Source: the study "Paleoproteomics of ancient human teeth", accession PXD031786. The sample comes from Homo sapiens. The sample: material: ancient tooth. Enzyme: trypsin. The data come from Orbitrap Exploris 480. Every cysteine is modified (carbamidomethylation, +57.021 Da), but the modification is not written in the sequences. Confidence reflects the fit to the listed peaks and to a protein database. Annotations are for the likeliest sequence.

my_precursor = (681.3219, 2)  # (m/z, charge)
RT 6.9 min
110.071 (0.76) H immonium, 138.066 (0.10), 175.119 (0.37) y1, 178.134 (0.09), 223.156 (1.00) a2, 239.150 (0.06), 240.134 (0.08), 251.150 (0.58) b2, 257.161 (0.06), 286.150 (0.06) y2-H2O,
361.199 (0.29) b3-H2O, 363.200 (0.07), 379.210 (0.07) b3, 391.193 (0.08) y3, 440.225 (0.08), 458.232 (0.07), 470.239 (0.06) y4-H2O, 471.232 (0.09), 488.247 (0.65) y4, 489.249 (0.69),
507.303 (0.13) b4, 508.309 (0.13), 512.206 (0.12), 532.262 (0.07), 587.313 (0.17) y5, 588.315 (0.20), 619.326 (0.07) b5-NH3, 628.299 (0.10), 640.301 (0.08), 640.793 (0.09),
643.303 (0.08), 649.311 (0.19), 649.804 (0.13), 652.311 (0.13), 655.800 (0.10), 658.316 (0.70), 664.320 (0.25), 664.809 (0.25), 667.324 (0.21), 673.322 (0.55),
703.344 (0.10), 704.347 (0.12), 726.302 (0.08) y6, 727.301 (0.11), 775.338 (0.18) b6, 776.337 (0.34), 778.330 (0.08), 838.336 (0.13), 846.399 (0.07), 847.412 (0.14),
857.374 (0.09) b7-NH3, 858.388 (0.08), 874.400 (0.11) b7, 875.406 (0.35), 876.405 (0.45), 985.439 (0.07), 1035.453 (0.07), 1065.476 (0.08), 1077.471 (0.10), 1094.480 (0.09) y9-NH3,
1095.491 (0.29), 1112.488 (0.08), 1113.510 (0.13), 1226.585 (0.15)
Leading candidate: HIQKEDVPSER + an aluminium ion in place of three protons (+23.958 Da) (site open)
Est. probability: 90%
Competing matches: -
From protein: Alpha-S1-casein (CSN1S1, P02662)
Protein positions: 95-105
Taxon: Bos taurus